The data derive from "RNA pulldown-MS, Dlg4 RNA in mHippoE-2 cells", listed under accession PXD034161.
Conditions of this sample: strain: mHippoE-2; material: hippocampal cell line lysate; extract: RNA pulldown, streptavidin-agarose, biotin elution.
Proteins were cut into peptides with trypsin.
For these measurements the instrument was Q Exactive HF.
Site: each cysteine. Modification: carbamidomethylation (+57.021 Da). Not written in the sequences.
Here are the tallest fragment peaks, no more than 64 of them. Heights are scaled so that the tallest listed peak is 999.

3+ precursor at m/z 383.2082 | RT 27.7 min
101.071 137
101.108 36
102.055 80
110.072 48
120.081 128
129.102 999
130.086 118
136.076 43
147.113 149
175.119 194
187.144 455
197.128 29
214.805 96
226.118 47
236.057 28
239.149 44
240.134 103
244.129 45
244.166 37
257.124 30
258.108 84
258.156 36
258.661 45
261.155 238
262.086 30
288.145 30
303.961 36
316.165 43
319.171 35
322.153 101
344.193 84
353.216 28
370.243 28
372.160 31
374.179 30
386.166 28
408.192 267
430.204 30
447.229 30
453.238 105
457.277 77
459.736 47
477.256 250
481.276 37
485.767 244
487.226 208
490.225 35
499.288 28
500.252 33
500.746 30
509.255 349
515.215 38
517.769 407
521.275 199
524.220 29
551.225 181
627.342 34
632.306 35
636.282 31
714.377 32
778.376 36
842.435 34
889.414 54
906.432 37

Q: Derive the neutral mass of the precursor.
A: Take the m/z, subtract 1.00728, multiply what remains by 3, and you get 1146.603 Da.

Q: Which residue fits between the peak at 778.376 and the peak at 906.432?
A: That is a gap of 128.056, so it matches glutamine (Q) (residue mass 128.059).

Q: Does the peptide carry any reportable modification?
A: Yes, it carries oxidation on M7.

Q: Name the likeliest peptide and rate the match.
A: IKQEQLM(+15.99)NK
Conf.: 0.99

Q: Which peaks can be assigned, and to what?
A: 101.071: imm Q, 101.108: imm K, 102.055: imm E, 129.102: y1-H2O, 130.086: y1-NH3, 147.113: y1, 244.129: y2-NH3, 261.155: y2, 344.193: y3-CH4SO, 353.216: b3-NH3, 370.243: b3, 386.166: int(QEQ), 408.192: y3, 457.277: y4-CH4SO, 481.276: b4-H2O, 485.767: y8-CH4SO 2+, 499.288: b4, 509.255: y8-NH3 2+, 517.769: y8 2+, 521.275: y4, 627.342: b5, 632.306: y5-NH3, 714.377: y6-CH4SO, 778.376: y6, 842.435: y7-CH4SO, 889.414: y7-NH3, 906.432: y7

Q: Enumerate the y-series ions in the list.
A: y1, y2, y3, y4, y6, y7 and y8.

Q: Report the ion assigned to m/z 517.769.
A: For m/z 517.769, the assignment is y8 2+: the last 8 residues (KQEQLMNK), charge 2+.

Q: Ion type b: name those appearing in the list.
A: b3, b4 and b5.